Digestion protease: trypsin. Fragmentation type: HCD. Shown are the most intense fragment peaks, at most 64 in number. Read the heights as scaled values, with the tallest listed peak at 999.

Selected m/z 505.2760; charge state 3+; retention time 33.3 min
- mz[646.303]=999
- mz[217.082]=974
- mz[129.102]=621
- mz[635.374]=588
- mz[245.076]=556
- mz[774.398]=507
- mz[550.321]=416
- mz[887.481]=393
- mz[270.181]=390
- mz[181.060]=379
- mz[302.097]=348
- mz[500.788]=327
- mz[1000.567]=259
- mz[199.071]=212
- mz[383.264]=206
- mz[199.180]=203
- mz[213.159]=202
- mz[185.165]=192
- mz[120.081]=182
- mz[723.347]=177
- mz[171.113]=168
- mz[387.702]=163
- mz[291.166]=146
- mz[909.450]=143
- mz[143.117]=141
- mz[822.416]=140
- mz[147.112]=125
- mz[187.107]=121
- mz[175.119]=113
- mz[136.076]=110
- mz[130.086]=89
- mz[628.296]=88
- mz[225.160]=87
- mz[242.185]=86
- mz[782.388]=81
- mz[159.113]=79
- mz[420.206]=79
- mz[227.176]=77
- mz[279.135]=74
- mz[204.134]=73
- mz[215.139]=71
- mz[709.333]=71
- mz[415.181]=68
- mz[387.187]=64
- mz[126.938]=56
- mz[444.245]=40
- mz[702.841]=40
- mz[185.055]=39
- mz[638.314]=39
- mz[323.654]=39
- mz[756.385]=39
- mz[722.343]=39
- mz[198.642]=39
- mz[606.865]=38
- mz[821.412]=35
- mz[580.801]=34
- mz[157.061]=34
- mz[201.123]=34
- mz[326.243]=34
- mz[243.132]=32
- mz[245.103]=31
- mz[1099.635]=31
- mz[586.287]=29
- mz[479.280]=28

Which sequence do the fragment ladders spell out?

Precursor record: m/z 505.2760 | charge 3+ | neutral mass 1512.806 Da.

y series | from C-terminus | start H2O + H+ (19.018):
y1 147.112: +128.094 = K
y2 204.134: +57.022 = G
y3 291.166: +87.032 = S
y4 420.206: +129.040 = E
y6 646.303: +226.097 = a gap that may be E + P (this step gives no order)
y7 774.398: +128.095 = K
y8 887.481: +113.083 = L/I
y9 1000.567: +113.086 = L/I
y10 1099.635: +99.068 = V
The gap from the last y ion to the whole peptide (MH+) is 414.18, which corresponds to an open gap

Stepping through the b ions from the N-terminus, beginning from a proton (1.007):
b2 245.076: +244.069 = a gap that may be D + E, or M(+15.99) + P (this step gives no order)
b3 302.097: +57.021 = G
b4 415.181: +113.084 = L/I

Sequence with mass gaps: {244.069}GLVLLK{226.097}ESGK. L is written for L/I.

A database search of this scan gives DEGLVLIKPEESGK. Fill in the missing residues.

244.069 Da is DE, whose residues add up to 244.070.
226.097 Da is PE, whose residues add up to 226.095.
Calculated mass 1512.804 Da; observed 1512.806 Da.

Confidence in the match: 0.99
Fragment assignments: 129.102 -> y1-H2O+, 130.086 -> y1-NH3+, 143.117 -> int. GL-CO, 147.112 -> y1+, 171.113 -> int. GL, 185.165 -> int. LV-CO, 187.107 -> y2-NH3+, 199.180 -> int. LI-CO, 204.134 -> y2+, 213.159 -> int. LV, 217.082 -> a2+, 227.176 -> int. LI, 242.185 -> int. IK, 245.076 -> b2+, 270.181 -> int. GLV, 291.166 -> y3+, 302.097 -> b3+, 323.654 -> y6++, 326.243 -> int. LVL, 383.264 -> int. GLVL, 387.187 -> a4+, 387.702 -> y7++, 415.181 -> b4+, 420.206 -> y4+, 444.245 -> y8++, 500.788 -> y9++, 550.321 -> y10++, 606.865 -> y11++, 628.296 -> y6-H2O+, 635.374 -> y12++, 646.303 -> y6+, 756.385 -> y7-H2O+, 774.398 -> y7+, 887.481 -> y8+, 1000.567 -> y9+, 1099.635 -> y10+